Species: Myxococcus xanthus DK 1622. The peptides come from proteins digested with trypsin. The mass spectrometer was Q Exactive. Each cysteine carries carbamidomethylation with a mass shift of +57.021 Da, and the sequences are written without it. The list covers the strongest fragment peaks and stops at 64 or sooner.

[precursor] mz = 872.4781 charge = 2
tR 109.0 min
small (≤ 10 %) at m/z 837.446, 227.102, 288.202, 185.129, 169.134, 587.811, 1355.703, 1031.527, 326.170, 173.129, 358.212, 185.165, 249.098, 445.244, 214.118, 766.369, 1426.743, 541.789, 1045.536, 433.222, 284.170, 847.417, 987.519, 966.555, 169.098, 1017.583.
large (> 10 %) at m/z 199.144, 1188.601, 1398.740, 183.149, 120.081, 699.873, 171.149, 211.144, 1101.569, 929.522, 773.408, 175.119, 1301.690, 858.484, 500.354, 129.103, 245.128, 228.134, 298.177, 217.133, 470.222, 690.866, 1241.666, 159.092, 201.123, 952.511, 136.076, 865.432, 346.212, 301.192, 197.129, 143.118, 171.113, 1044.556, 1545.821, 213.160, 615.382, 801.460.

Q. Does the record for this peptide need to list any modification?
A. No, there is none to report.

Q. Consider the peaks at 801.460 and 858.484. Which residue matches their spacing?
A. Gap of 57.024 observed, consistent with residue mass 57.021 for glycine (G).

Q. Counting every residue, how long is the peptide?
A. The peptide has 16 residues.

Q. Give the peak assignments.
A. 120.081 (imm(F)) | 159.092 (imm(W)) | 171.149 (a2+) | 173.129 (internal LS-CO) | 175.119 (y1+) | 183.149 (internal PL-CO) | 185.165 (internal LV-CO) | 199.144 (b2+) | 201.123 (internal LS) | 211.144 (internal PL) | 213.160 (internal LV) | 217.133 (internal FP-CO) | 245.128 (internal FP) | 288.202 (y2+) | 298.177 (internal PLS) | 346.212 (b3+) | 358.212 (internal FPL) | 445.244 (internal FPLS) | 470.222 (internal PLSGD) | 500.354 (y4+) | 615.382 (y5+) | 690.866 (y13-H2O++) | 699.873 (y13++) | 773.408 (y14++) | 801.460 (y6+) | 858.484 (y7+) | 929.522 (y8+) | 1044.556 (y9+) | 1101.569 (y10+) | 1188.601 (y11+) | 1301.690 (y12+) | 1398.740 (y13+) | 1545.821 (y14+)

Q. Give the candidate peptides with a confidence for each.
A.
1. VVFPLSGDAGWDLVLR: 99%